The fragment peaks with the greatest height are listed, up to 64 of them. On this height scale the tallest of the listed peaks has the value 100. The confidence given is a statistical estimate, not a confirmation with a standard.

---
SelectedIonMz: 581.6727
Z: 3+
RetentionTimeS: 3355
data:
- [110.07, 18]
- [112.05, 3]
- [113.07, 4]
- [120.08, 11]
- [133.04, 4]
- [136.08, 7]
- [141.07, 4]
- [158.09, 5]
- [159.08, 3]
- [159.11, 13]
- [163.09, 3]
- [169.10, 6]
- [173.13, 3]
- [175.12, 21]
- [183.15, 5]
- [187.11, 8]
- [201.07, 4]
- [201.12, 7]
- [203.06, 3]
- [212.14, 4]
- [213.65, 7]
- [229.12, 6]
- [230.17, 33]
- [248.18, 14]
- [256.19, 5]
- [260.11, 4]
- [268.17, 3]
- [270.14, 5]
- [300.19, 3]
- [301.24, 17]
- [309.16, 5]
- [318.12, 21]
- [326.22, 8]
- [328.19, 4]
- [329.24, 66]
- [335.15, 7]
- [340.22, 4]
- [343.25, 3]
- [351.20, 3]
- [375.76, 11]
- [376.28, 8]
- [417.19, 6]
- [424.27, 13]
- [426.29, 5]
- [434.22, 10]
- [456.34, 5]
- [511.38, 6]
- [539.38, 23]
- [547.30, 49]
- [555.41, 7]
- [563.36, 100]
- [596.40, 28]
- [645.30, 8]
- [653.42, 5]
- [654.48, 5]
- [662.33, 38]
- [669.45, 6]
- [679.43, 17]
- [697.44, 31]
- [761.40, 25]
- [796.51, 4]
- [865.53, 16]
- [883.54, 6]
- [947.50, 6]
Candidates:
1. [TMT6plex]-VPIGTVSVVDLVC[Carbamidomethyl]R, high
Formula: C74[13C]4H136N19[15N]O22S
Theoretical neutral mass: 1741.9963 Da
Precursor error: -0.0 ppm
Intensity explained: 65%
Bond coverage: 13 of 13
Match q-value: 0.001
Residues the ladder does not order: none
Fragment assignments:
- 133.04: imm(C(cam))
- 141.07: internal GT-H2O
- 158.09: y1-NH3
- 159.08: internal GT
- 159.11: internal VS-CO
- 169.10: internal VS-H2O
- 173.13: internal TV-CO
- 175.12: y1
- 187.11: internal VS
- 201.12: internal TV
- 229.12: internal DL
- 230.17: tag ion
- 260.11: internal VC[Carbamidomethyl]
- 268.17: internal PIG
- 301.24: a1
- 318.12: y2-NH3
- 328.19: internal VDL
- 329.24: b1
- 335.15: y2
- 417.19: y3-NH3
- 426.29: b2
- 434.22: y3
- 511.38: a3
- 539.38: b3
- 547.30: y4
- 596.40: b4
- 645.30: y5-NH3
- 662.33: y5
- 669.45: a5
- 679.43: b5-H2O
- 697.44: b5
- 761.40: y6
- 796.51: b6
- 865.53: b7-H2O
- 883.54: b7
- 947.50: y8

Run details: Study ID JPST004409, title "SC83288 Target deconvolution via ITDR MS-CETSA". The sample was prepared from Plasmodium falciparum. Sample details: run type: fraction series; material: live cells; treatment: SC83288 dose series and vehicle (DMSO); thermal challenge temperature: 37 °C; TMT channels: 10-point SC83288 concentration range and DMSO; fraction: 8. Digested with trypsin. The instrument was Q Exactive, and the fragmentation method was HCD.